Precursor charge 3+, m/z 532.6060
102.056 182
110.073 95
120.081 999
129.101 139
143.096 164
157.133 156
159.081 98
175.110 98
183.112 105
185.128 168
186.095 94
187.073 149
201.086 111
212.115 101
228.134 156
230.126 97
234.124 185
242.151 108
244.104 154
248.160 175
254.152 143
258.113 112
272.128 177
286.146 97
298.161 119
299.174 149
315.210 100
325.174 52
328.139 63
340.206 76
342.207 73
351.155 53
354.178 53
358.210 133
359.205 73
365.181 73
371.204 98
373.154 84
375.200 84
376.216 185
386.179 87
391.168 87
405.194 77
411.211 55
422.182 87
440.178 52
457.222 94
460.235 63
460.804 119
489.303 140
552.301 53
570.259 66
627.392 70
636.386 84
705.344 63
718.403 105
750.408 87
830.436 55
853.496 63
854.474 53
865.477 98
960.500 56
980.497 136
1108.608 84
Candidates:
#1 LNAAEAFENFLQTK [fairly high, 90%]
Precursor mass error: -1.8 ppm
Bonds covered: 6 of 13
From protein: 2-oxoglutarate dehydrogenase E1/E2 component (odhA, Q8NRC3)
Species: Corynebacterium glutamicum
Observed mass: 1594.796 Da
Assignments: 248.160 is y(2) +TK; 376.216 is y(3) +Q; 489.303 is y(4) +L; 750.408 is y(6) +NF; 228.134 is b(2) +LN; 299.174 is b(3) +A; 129.101 is y(1)-H2O; 358.210 is y(3)-H2O; 375.200 is internal NFL; 102.056 is immonium E; 120.081 is immonium F

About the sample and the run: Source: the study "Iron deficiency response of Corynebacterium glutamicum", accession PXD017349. Sample origin: Corynebacterium glutamicum ATCC 13032. The study examines how the soil bacterium Corynebacterium glutamicum adjusts its proteome to iron limitation during growth in glucose minimal medium. Wild-type cells were grown with regular (36 µM) or low (1 µM) iron in biological triplicates, with technical replicates, and harvested in late exponential phase. They were analysed by shotgun nanoLC-MS/MS and SWATH-MS quantification. Digest: trypsin. Instrument = TripleTOF 6600.